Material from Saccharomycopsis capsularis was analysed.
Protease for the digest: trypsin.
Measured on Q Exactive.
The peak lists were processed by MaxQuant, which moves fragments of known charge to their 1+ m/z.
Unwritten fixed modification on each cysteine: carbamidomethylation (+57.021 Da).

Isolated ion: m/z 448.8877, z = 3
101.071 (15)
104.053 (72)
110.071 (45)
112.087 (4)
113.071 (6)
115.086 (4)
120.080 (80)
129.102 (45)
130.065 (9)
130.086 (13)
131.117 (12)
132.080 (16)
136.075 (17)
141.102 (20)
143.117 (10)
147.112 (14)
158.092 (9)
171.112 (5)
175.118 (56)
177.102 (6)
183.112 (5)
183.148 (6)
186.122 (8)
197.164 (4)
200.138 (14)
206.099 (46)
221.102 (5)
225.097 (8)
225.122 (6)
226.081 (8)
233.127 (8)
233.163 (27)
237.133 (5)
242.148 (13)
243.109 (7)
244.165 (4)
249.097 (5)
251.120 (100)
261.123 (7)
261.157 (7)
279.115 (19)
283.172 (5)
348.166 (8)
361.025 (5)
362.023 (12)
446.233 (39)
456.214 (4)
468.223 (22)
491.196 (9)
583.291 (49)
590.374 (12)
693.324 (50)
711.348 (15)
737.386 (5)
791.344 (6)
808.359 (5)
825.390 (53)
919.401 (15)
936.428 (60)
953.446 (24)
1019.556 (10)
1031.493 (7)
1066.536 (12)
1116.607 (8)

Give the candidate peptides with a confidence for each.
1. MFIQNQHVGDR 99%

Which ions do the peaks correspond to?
{"immonium Q": 101.071, "immonium M": 104.053, "immonium H": 110.071, "immonium R-NH3": 112.087, "immonium F": 120.080, "y1-NH3": 158.092, "y1": 175.118, "int FI-CO": 233.163, "int HV": 237.133, "int IQ": 242.148, "int QN": 243.109, "a2": 251.120, "int FI": 261.157, "b2": 279.115, "y4": 446.233, "y8-H2O^2": 468.223, "y5": 583.291, "y6": 711.348, "y7-NH3": 808.359, "y7": 825.390, "y8-NH3": 936.428, "y8": 953.446, "y9": 1066.536}